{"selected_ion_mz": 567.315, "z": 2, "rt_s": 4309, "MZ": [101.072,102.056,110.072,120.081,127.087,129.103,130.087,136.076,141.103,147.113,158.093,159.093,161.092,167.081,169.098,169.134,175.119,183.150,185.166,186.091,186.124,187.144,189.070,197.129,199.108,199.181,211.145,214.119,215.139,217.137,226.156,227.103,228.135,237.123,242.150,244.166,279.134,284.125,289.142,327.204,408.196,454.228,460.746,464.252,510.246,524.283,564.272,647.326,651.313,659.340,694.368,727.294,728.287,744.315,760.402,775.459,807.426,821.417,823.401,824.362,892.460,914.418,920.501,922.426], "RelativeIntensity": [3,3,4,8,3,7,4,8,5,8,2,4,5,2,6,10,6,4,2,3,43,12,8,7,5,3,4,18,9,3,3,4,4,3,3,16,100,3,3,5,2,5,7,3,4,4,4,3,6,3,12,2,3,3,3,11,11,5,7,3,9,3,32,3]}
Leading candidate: NVLLTEGYPK, 0.99
Elemental formula: C52H84N12O16; Calculated monoisotopic mass: 1132.6128 Da; Matched intensity: 26%; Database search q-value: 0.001; Observed mass: 1132.615 Da; Residues whose order the peaks leave open: N1-V2, L4-E6, G7-Y8
Explained peaks:
| m/z | ion |
|---|---|
| 102.056 | immonium E |
| 129.103 | y1-H2O |
| 130.087 | y1-NH3 |
| 136.076 | immonium Y |
| 147.113 | y1 |
| 186.124 | a2 |
| 214.119 | b2 |
| 226.156 | y2-H2O |
| 244.166 | y2 |
| 327.204 | b3 |
| 464.252 | y4 |
| 807.426 | y7 |

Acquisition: Enzyme used for proteolysis: trypsin. The data were collected using HCD fragmentation.